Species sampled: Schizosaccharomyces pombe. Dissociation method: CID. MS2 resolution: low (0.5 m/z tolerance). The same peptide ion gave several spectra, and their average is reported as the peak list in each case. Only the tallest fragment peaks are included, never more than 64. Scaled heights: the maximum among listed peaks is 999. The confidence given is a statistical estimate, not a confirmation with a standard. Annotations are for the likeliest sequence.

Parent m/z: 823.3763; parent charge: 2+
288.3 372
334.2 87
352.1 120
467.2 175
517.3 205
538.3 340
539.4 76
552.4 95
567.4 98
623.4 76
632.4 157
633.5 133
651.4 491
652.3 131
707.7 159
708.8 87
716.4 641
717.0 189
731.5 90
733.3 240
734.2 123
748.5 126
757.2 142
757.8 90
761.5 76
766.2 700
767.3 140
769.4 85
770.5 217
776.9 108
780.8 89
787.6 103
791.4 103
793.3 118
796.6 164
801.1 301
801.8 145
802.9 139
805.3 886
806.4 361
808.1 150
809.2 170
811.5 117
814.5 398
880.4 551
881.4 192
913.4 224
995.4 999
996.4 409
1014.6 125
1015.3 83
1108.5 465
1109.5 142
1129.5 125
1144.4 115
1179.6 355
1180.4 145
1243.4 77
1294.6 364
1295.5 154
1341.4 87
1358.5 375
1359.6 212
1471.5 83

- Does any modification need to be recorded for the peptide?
  None.

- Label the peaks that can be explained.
  y2+ (288.3); b3-H2O+ (334.2); b3+ (352.1); b4+ (467.2); y4+ (517.3); b5+ (538.3); b5+ 13C (539.4); a6+ (623.4); y5+ (632.4); b6+ (651.4); b6+ 13C (652.3); y12++ (716.4); y6+ (733.3); y6+ 13C (734.2); b7+ or y13++ (766.2); prec-H2O++ (814.5); y7+ (880.4); y7+ 13C (881.4); b8+ (913.4); y8+ (995.4); y8+ 13C (996.4); b9+ (1014.6); y9+ (1108.5); y9+ 13C (1109.5); b10+ (1129.5); y10+ (1179.6); y10+ 13C (1180.4); b11+ (1243.4); y11+ (1294.6); y11+ 13C (1295.5); b12+ (1358.5); b12+ 13C (1359.6); b13+ (1471.5)

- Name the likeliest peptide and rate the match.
  DVHDAIDFTDNDIR
Reliability: 0.99

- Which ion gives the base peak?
  m/z 995.4 is assigned as y8+, that is, the last 8 residues (DFTDNDIR), charge 1+.

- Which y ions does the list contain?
  y2, y4, y5, y6, y7, y8, y9, y10, y11 and y12.